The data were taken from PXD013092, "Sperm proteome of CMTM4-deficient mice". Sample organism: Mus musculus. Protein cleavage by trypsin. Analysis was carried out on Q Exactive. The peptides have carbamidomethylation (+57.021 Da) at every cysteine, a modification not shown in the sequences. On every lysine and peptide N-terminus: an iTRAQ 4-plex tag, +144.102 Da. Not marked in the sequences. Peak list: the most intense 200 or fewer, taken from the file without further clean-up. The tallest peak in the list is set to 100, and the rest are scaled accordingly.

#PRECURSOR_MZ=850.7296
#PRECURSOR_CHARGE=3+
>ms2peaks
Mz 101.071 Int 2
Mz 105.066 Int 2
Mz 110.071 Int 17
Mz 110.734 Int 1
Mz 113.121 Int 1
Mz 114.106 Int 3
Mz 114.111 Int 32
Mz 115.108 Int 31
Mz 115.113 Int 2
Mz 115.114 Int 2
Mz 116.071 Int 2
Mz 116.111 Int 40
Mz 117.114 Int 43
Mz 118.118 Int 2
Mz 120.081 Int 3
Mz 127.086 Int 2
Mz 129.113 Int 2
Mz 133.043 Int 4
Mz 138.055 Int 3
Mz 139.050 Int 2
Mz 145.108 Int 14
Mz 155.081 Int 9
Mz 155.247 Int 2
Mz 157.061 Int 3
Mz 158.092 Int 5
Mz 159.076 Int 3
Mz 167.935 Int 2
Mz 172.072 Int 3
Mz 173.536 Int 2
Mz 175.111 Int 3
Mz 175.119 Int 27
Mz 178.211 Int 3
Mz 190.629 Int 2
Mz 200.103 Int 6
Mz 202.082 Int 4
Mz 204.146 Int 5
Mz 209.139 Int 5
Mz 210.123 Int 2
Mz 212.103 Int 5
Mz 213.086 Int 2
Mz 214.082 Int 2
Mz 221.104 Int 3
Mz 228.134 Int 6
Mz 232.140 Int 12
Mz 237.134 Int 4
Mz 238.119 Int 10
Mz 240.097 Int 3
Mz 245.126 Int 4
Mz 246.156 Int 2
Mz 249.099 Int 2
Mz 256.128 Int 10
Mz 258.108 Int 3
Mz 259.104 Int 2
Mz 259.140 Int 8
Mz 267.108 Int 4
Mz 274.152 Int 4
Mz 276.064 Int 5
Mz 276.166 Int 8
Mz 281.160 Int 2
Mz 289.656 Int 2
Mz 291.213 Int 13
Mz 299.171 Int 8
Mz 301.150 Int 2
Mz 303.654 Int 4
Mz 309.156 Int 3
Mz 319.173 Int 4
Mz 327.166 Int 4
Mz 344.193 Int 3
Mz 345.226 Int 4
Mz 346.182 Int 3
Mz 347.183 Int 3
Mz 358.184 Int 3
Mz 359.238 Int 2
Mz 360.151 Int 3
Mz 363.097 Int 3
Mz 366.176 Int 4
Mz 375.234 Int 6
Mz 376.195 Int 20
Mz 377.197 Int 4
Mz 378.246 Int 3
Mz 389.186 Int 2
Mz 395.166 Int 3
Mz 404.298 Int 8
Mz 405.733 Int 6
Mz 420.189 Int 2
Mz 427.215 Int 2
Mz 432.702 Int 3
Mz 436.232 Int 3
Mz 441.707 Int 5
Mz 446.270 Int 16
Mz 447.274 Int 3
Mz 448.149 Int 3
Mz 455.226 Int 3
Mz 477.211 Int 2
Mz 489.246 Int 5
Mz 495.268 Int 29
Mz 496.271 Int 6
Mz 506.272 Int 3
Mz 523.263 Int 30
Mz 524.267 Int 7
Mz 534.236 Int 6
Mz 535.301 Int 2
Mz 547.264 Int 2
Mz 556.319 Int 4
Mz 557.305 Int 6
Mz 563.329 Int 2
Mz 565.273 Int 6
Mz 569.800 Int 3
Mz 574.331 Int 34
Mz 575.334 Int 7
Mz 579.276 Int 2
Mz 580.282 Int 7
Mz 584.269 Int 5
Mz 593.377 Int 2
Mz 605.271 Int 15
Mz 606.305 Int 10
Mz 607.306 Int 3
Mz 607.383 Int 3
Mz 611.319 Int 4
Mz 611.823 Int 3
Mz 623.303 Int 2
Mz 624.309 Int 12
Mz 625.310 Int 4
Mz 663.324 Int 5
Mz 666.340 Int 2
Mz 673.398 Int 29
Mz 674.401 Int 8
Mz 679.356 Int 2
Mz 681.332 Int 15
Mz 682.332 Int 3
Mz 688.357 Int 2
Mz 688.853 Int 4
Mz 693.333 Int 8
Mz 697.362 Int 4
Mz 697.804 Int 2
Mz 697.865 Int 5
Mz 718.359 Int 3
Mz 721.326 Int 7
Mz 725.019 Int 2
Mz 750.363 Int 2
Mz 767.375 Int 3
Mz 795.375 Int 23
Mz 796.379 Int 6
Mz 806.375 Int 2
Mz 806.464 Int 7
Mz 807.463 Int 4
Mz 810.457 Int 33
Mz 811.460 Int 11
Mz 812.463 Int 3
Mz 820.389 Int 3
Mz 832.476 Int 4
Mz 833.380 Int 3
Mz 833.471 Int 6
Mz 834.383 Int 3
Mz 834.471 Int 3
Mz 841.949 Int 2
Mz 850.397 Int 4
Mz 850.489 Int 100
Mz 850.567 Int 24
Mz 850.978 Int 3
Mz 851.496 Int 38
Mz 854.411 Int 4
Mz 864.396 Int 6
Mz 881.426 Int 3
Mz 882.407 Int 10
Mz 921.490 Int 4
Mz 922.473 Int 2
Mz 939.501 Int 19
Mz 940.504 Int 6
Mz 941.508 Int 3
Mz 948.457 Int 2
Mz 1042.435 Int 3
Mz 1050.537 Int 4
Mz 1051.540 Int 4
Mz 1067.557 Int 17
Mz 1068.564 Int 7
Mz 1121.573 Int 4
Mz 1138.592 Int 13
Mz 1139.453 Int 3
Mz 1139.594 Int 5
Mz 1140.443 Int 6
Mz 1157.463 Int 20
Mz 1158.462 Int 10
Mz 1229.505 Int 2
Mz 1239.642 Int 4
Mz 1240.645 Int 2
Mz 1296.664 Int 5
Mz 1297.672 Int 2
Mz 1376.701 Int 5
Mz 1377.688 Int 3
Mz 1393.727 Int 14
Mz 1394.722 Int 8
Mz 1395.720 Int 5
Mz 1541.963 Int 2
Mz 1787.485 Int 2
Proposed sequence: SSGFTGNSCDPGTAQEHVQAVTR (prob. 99%)
PTMs: only the fixed ones
Formula: C101[13C]3H164N33[15N]O39S
Calculated mass: 2549.1687 Da
Mass error: -0.7 ppm
Bonds covered: 22 of 22
Source protein: V-type proton ATPase subunit B, kidney isoform (Atp6v1b1, Q91YH6)
Taxon: Mus musculus
Observed mass: 2549.167 Da
Order not shown by the fragments: none
Peak annotations: 101.071 = Q immonium; 110.071 = H immonium; 114.106 = tag reporter; 114.111 = tag reporter; 115.108 = tag reporter; 115.113 = tag reporter; 115.114 = tag reporter; 116.111 = tag reporter; 117.114 = tag reporter; 118.118 = tag reporter isotope; 120.081 = F immonium; 127.086 = internal PG-CO; 129.113 = R immonium; 133.043 = C(cam) immonium; 145.108 = whole tag; 155.081 = internal PG; 158.092 = y1-NH3; 159.076 = internal TG; 172.072 = internal GN; 175.119 = y1; 200.103 = internal AQ; 202.082 = internal NS; 204.146 = a1; 209.139 = internal HV-CO; 213.086 = internal DP; 228.134 = internal VQ; 232.140 = b1; 237.134 = internal HV; 238.119 = internal PGT-H2O; 240.097 = internal QE-H2O; 249.099 = internal EH-H2O; 256.128 = internal PGT; 258.108 = internal QE; 259.104 = internal GNS; 259.140 = y2-NH3; 267.108 = internal EH; 276.064 = internal CD; 276.166 = y2; 299.171 = internal VQA; 301.150 = internal TAQ; 319.173 = b2; 327.166 = internal PGTA; 358.184 = b3-H2O; 360.151 = internal TGNS; 363.097 = internal SCD; 366.176 = internal EHV; 375.234 = y3; 376.195 = b3; 377.197 = b3 isotope; 395.166 = internal QEH; 405.733 = y7^2; 420.189 = internal FTGN; 436.232 = internal HVQA; 446.270 = y4; 447.274 = y4 isotope; 455.226 = internal PGTAQ; 495.268 = a4; 496.271 = a4 isotope; 523.263 = b4; 524.267 = b4 isotope; 556.319 = y5-H2O; 557.305 = y5-NH3; 569.800 = y10^2; 574.331 = y5; 575.334 = y5 isotope; 584.269 = internal PGTAQE; 606.305 = b5-H2O; 607.306 = b5-H2O isotope; 611.319 = y11-H2O^2; 611.823 = y11-H2O^2 isotope; 624.309 = b5; 625.310 = b5 isotope; 663.324 = b6-H2O; 673.398 = y6; 674.401 = y6 isotope; 681.332 = b6; 682.332 = b6 isotope; 688.357 = y13-H2O^2; 688.853 = y13-NH3^2; 697.362 = y13^2; 697.865 = y13^2 isotope; 767.375 = a7; 795.375 = b7; 796.379 = b7 isotope; 810.457 = y7; 811.460 = y7 isotope; 812.463 = y7 2nd isotope; 854.411 = a8; 864.396 = b8-H2O; 882.407 = b8; 921.490 = y8-H2O; 922.473 = y8-NH3; 939.501 = y8; 940.504 = y8 isotope; 941.508 = y8 2nd isotope; 1042.435 = b9; 1050.537 = y9-NH3; 1051.540 = y9-NH3 isotope; 1067.557 = y9; 1068.564 = y9 isotope; 1121.573 = y10-NH3; 1138.592 = y10; 1139.453 = b10-H2O; 1139.594 = y10 isotope; 1140.443 = b10-NH3; 1157.463 = b10; 1158.462 = b10 isotope; 1239.642 = y11; 1240.645 = y11 isotope; 1296.664 = y12; 1297.672 = y12 isotope; 1376.701 = y13-NH3; 1393.727 = y13; 1394.722 = y13 isotope; 1395.720 = y13 2nd isotope